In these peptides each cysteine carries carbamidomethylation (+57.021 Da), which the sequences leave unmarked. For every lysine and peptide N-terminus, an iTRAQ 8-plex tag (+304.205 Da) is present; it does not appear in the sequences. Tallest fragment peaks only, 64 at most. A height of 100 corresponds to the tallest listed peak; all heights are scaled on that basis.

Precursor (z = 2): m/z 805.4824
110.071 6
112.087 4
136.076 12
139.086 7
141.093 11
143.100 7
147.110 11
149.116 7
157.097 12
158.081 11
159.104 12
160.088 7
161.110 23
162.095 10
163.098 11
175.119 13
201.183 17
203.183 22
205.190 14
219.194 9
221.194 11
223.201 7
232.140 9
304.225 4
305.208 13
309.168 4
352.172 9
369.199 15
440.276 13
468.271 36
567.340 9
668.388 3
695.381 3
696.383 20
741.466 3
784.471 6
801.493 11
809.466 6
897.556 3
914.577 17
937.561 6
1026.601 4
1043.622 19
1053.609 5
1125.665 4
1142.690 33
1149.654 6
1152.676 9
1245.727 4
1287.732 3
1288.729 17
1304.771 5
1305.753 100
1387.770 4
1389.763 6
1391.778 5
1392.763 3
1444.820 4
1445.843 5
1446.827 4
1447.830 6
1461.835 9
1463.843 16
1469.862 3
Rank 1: YVEIKHGR
Chance of being right: 75%
Next best: YVELKHGR - 20%
Mass alone cannot separate the I and L versions.
Neutral mass: 1608.950 Da
Fragment matches (first sequence): y1 +R = 175.119 | y2 +G = 232.140 | y3 +H = 369.199 | y4 +K = 801.493 | y5 +I = 914.577 | y6 +E = 1043.622 | y7 +V = 1142.690 | b1 +Y = 468.271 | b2 +V = 567.340 | b3 +E = 696.383 | b4 +I = 809.466 | y3-NH3 = 352.172 | y4-NH3 = 784.471 | y5-NH3 = 897.556 | y6-NH3 = 1026.601 | y7-NH3 = 1125.665 | a1 = 440.276 | a3 = 668.388 | H immonium = 110.071 | R-NH3 immonium = 112.087 | Y immonium = 136.076

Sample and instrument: The sample was sourced from Phaeodactylum tricornutum. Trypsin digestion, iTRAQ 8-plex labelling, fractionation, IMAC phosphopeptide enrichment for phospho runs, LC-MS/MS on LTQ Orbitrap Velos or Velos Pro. Sample conditions: material: cells. Digestion was done with trypsin. The instrument used was LTQ Orbitrap Velos.